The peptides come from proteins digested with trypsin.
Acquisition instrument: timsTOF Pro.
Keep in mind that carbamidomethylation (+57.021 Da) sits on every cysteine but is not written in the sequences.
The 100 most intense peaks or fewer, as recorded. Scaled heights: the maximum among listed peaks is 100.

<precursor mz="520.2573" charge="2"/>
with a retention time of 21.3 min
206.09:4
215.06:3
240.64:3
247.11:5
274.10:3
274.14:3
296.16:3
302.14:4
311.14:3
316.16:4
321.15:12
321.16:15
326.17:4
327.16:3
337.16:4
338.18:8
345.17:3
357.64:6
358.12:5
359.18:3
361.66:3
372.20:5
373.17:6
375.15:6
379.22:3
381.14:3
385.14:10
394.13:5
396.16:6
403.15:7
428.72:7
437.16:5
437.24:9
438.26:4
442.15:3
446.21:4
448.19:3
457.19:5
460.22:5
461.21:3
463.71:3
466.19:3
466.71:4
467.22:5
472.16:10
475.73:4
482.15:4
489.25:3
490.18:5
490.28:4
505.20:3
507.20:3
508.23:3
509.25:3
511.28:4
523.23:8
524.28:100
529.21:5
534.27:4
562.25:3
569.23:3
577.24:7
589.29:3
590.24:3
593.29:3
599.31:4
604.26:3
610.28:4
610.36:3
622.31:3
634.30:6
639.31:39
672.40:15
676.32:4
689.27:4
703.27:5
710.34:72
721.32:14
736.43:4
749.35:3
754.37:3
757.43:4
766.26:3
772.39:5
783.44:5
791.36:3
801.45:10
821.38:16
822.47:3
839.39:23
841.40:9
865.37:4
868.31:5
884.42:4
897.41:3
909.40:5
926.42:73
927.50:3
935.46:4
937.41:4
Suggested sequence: LSEADSVYR (confident, 99%)
Modified residues: none | Monoisotopic mass: 1038.4982 Da | Precursor mass error: +1.8 ppm | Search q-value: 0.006 | Stretches of unproven order: S6-V7, Y8-R9
Ion assignments: internal ADS 274.10; y2 338.18; internal ADSV 373.17; y8 2+ 463.71; y4 524.28; y5 639.31; y6 710.34; y7-H2O 821.38; y7 839.39; y8-NH3 909.40; y8 926.42